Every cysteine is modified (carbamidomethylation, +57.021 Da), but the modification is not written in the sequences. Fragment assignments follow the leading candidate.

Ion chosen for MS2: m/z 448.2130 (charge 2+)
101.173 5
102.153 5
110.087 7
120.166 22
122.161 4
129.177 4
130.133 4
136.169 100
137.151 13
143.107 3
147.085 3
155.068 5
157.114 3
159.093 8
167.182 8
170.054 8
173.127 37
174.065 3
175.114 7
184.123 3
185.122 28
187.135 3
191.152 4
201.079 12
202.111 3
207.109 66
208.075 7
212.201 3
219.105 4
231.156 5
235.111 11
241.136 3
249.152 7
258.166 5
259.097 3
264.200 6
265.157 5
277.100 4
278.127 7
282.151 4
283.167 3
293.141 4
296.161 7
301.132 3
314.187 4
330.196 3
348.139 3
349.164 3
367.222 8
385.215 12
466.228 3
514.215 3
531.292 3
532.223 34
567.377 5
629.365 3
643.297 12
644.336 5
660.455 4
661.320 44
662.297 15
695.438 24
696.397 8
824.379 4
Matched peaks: [(185.122, "y1"), (385.215, "y3"), (661.320, "y5"), (824.379, "y6"), (235.111, "b2"), (296.161, "y2-H2O"), (643.297, "y5-H2O"), (207.109, "a2")]
Peptide call: AYEFAER[Label:13C(6)15N(4)] - 99%
PTMs: a heavy SILAC label on R7
Intensity explained: 28%
Cleavages seen: 4 of 6
Precursor neutral mass: 894.411 Da

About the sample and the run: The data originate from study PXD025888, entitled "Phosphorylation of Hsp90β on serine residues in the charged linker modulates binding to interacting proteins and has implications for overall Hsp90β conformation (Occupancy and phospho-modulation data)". The sample derives from Homo sapiens. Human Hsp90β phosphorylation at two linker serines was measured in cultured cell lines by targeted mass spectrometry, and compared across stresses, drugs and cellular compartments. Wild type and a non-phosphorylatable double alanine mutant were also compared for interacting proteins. Spectra from Orbitrap Fusion.